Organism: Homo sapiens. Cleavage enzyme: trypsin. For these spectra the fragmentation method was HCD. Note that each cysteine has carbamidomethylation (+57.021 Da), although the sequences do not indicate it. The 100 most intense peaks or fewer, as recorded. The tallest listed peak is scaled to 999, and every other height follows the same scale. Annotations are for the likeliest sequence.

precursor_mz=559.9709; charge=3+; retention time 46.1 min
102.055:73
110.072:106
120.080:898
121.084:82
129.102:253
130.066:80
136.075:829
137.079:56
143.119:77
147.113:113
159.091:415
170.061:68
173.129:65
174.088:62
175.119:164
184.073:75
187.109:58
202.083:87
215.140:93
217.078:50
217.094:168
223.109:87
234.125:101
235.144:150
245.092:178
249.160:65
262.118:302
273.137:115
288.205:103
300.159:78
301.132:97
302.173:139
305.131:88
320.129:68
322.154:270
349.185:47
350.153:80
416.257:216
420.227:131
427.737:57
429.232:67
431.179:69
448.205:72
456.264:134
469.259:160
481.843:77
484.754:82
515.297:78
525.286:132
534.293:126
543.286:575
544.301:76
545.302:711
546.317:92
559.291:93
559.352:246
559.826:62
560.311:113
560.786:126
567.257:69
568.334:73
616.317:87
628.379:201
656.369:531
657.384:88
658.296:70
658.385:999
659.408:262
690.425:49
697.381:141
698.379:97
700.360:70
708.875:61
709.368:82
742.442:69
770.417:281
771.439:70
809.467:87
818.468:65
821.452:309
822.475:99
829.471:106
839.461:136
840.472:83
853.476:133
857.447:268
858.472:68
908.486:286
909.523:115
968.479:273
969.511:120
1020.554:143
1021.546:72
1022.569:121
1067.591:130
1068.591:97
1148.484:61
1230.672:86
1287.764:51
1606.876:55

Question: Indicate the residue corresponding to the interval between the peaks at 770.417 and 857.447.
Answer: The observed gap, 87.030, agrees with the residue mass of serine (S), 87.032.

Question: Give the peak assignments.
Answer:
y1: 175.119
y2: 288.205
y3: 416.257
y4: 545.302
y5: 658.385
y6: 821.452
y7: 908.486
b4: 456.264
b5: 543.286
b6: 656.369
b7: 770.417
b8: 857.447
b8 2+: 429.232
b5-H2O: 525.286
b8-H2O 2+: 420.227
a5: 515.297
a6: 628.379
immonium E: 102.055
immonium Y: 136.075
immonium Y isotope: 137.079

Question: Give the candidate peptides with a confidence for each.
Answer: RELGSLNSYLEQLR
Chance of being right: 0.99

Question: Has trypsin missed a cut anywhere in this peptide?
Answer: 1 altogether: after R1.

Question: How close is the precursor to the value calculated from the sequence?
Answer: Calc. m/z 559.9688, error +3.7 ppm.